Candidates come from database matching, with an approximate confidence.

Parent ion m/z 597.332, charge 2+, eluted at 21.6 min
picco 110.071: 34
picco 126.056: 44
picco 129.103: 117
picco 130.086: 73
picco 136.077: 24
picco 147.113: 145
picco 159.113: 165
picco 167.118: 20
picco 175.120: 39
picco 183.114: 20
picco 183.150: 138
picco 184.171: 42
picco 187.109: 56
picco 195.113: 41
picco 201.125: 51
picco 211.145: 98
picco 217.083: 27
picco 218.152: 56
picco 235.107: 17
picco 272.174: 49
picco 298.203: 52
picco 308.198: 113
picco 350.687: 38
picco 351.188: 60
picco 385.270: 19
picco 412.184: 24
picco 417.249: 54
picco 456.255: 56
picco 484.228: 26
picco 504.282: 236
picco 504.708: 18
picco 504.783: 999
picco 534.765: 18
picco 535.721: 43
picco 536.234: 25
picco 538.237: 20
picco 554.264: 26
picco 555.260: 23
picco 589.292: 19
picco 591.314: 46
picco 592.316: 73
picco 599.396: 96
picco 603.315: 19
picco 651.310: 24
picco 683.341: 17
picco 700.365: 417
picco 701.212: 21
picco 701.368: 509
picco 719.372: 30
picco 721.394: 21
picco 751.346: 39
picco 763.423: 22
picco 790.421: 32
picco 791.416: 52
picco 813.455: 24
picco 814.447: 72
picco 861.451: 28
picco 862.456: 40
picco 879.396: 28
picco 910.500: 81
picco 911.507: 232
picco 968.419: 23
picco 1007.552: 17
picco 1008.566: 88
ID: SVPPIPADQAAK (99%)
Modifications: none
Formula: C53H88N14O17
Explained intensity: 34%
Bond coverage: 8 of 11
Protein's organism: Saccharomyces cerevisiae
Measured neutral mass: 1192.649 Da
Stretches of unproven order: S1-V2, A7-D8, Q9-A10
Fragment annotation: y1-H2O = 129.103; y1-NH3 = 130.086; y1 = 147.113; a2 = 159.113; b2 = 187.109; y2-NH3 = 201.125; y2 = 218.152; internal-PPI = 308.198; y7^2 = 350.687; internal-PADQ = 412.184; y4 = 417.249; y10^2 = 504.282; internal-PADQAA = 554.264; internal-PPIPAD = 591.314; y6 = 603.315; y7-NH3 = 683.341; y7 = 700.365; y8 = 813.455; y9 = 910.500; y10 = 1007.552

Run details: Source species: Saccharomyces cerevisiae. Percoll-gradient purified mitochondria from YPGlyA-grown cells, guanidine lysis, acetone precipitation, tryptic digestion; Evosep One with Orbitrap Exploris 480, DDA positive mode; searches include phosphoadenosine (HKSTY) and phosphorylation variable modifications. Sample details: material: mitochondria; genotype: wild type; method: Orbitrap Exploris 480, DDA positive mode. Proteolysis: trypsin. The fragmentation method was HCD.